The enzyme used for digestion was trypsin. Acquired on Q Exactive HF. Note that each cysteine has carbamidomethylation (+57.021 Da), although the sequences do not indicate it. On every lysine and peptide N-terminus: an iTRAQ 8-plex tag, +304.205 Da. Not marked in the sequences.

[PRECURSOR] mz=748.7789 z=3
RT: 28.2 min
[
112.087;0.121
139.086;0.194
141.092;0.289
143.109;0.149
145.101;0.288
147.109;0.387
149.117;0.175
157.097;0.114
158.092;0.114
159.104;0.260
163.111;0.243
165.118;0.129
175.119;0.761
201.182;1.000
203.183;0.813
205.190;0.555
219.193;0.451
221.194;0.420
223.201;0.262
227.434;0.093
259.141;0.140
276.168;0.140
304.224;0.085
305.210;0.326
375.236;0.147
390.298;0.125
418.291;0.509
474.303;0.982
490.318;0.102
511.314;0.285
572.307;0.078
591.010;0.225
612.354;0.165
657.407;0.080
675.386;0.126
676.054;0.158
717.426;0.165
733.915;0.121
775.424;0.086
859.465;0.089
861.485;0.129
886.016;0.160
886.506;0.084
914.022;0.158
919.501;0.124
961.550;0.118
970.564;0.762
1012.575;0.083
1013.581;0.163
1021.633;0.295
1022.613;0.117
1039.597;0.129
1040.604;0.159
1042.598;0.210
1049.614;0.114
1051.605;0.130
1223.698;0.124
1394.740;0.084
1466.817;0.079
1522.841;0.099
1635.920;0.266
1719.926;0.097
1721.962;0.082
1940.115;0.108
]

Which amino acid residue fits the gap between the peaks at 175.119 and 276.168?
Difference 101.049, in line with threonine (T) (residue mass 101.048).

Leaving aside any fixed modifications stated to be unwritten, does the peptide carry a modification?
The answer is no.

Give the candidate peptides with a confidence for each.
LKEEDKDVVTR (almost certain)

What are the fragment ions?
- 112.09: immonium R-NH3
- 158.09: y1-NH3
- 175.12: y1
- 259.14: y2-NH3
- 276.17: y2
- 305.21: intact tag
- 375.24: y3
- 390.30: a1
- 418.29: b1
- 474.30: y4
- 490.32: b3++
- 511.31: y6++
- 572.31: y5-NH3
- 612.35: b5++
- 886.02: b7++
- 914.02: y10++
- 1021.63: y6
- 1223.70: b5
- 1394.74: y9

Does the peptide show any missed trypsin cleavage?
The sequence shows 2: after K2 and K6.